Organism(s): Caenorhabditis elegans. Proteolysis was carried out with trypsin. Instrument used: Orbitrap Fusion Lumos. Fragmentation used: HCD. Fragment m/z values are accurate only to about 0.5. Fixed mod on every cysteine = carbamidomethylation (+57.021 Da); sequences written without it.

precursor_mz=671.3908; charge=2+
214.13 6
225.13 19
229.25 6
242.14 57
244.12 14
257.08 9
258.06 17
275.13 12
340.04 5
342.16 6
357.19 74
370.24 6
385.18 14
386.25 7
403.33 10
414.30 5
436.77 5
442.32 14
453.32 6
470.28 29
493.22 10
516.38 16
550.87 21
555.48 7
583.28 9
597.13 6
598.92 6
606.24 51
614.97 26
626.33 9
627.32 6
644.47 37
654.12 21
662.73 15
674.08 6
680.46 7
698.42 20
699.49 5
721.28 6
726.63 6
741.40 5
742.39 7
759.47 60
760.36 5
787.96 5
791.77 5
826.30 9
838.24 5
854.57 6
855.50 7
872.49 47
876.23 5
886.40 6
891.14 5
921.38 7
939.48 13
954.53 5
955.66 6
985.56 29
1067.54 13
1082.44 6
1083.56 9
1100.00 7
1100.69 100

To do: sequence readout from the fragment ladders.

Precursor neutral mass is 1340.767 Da (m/z 671.3908, charge state 2+).

y-ion series, C-terminus onward, starting at 19.018 (water plus a proton):
y2 275.13: +256.11 = maybe K/Q + K/Q
y3 403.33: +128.20 = K/Q
y4 516.38: +113.05 = L/I
y5 644.47: +128.09 = K/Q
y6 759.47: +115.00 = D
y7 872.49: +113.02 = L/I
y8 985.56: +113.07 = L/I
y9 1100.69: +115.13 = D
From the last y ion up to MH+: 241.08 = a gap that could be K/Q + L/I

From the N-terminus, the b series, with one proton (1.007) as its origin:
b2 242.14: +241.13 = a gap that could be K/Q + L/I
b3 357.19: +115.05 = D
b4 470.28: +113.09 = L/I
b5 583.28: +113.00 = L/I
b6 698.42: +115.14 = D
b8 939.48: +241.06 = a gap that could be K/Q + L/I
b9 1067.54: +128.06 = K/Q
From the end of the b ladder to the whole peptide (MH+, less water): 256.22 = maybe K/Q + K/Q

From these steps alone: (241.13 Da)DLLD(K/Q)L(K/Q)(256.11 Da). L is written for L/I.

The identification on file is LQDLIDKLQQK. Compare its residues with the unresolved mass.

241.13 = LQ (calculated 241.143)
256.11 = QK (calculated 256.154)
Peptide mass: 1340.766 Da (calculated).

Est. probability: 99%
Peak assignments: y2 +QK (275.13), y3 +Q (403.33), y4 +L (516.38), y5 +K (644.47), y6 +D (759.47), y7 +I (872.49), y7^2 (436.77), y8 +L (985.56), y9 +D (1100.69), y9^2 (550.87), y10^2 +Q (614.97), b2 +LQ (242.14), b3 +D (357.19), b4 +L (470.28), b5 +I (583.28), b6 +D (698.42), b8 +KL (939.48), b9 +Q (1067.54), y2-H2O (257.08), y2-NH3 (258.06), y3-H2O (385.18), y6-H2O (741.40), y6-NH3 (742.39), y7-H2O (854.57), y7-NH3 (855.50), y9-NH3 (1083.56), b2-NH3 (225.13), b4-NH3 (453.32), b6-H2O (680.46), a2 (214.13), a4 (442.32), p-H2O^2 (662.73), b6 M+1 (699.49), y6 M+1 (760.36)